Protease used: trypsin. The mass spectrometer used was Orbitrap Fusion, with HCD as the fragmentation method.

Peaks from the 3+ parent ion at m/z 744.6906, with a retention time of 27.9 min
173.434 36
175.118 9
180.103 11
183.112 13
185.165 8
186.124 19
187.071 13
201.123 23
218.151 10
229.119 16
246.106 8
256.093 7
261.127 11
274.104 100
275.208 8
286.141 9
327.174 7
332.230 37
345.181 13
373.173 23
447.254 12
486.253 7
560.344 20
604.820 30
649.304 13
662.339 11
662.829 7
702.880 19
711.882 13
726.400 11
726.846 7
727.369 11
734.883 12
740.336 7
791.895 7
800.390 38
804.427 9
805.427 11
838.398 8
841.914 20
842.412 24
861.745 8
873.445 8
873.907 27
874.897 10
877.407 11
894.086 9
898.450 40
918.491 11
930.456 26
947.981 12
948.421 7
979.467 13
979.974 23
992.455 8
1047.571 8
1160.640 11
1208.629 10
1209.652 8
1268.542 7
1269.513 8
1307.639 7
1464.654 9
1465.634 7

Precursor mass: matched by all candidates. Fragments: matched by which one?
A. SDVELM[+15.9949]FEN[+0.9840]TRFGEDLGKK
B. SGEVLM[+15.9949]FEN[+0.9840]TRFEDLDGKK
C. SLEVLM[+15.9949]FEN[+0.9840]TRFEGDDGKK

Answer B: SGEVLM[+15.9949]FEN[+0.9840]TRFEDLDGKK.

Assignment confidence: 99%
Assignments:
y2+ +KK 275.208
y3+ +G 332.230
y4+ +D 447.254
y5+ +L 560.344
y10+ 1208.629
y10++ 604.820
y11++ +N[+0.9840] 662.339
y12++ +E 726.846
y13++ +F 800.390
y14++ +M[+15.9949] 873.907
y15++ +L 930.456
y16++ +V 979.974
b3+ +SGE 274.104
b4+ +V 373.173
b5+ +L 486.253
y15-CH4SO++ 898.450
y16-CH4SO++ 947.981
b3-H2O+ 256.093
a3+ 246.106
GK internal 186.124
GE internal 187.071
EV-CO internal 201.123
EV internal 229.119
LM[+15.9949] internal 261.127
GEV internal 286.141